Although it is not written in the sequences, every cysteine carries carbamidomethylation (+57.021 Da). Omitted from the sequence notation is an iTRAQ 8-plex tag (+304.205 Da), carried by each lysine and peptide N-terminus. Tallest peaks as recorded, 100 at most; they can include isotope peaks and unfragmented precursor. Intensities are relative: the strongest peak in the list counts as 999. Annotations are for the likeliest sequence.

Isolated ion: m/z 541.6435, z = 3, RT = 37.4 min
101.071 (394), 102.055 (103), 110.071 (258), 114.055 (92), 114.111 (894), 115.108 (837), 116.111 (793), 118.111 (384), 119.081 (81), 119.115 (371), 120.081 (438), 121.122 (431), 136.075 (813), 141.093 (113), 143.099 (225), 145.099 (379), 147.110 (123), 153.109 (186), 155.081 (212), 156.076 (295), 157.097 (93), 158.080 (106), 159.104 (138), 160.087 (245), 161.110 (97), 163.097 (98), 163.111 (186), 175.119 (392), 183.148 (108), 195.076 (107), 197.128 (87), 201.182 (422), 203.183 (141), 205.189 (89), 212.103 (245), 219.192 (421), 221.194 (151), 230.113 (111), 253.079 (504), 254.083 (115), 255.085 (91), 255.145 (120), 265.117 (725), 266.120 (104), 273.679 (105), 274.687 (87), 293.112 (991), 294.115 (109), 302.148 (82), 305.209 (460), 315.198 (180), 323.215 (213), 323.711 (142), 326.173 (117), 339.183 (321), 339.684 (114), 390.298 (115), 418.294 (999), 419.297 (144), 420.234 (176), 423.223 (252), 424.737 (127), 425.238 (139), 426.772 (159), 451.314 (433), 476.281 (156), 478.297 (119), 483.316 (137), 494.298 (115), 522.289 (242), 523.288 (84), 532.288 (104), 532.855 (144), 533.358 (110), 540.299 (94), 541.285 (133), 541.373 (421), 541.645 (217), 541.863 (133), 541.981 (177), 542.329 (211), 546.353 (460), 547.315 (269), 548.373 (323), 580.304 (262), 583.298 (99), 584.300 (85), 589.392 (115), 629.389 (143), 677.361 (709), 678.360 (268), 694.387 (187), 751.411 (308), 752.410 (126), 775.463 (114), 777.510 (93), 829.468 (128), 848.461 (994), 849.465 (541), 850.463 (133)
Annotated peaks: 175.12 y1 +R, 476.28 y4 +STL, 547.32 y5 +A, 694.39 y6 +F, 751.41 y7 +G, 848.46 y8 +P, 424.74 y8(2+), 418.29 b1 +I, 546.35 b2 +Q, 775.46 b4 +TQ, 677.36 y6-NH3, 339.18 y6-NH3(2+), 629.39 b3-H2O, 390.30 a1, 541.65 p(3+), 302.15 int. PGF, 101.07 Imm-Q, 114.11 tag reporter, 115.11 tag reporter, 116.11 tag reporter, 118.11 tag reporter, 119.12 tag reporter, 121.12 tag reporter, 339.68 y6-NH3(2+) iso1, 419.30 b1 iso1, 541.98 p(3+) iso1, 678.36 y6-NH3 iso1, 752.41 y7 iso1, 849.47 y8 iso1, 850.46 y8 iso2
Hits:
1. IQTQPGFASTLR [0.99]
Mass error: -0.5 ppm | Bond coverage: 8 of 11 | Organism: Penaeus vannamei | Order not shown by the fragments: T3-Q4, S9-L11

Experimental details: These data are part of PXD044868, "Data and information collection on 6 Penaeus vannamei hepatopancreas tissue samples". The analysed material came from Penaeus vannamei. Conditions of this sample: material: hepatopancreas; treatment: white spot syndrome virus infection; time: 12 h post infection. Proteolysis: trypsin. Spectra from Q Exactive HF.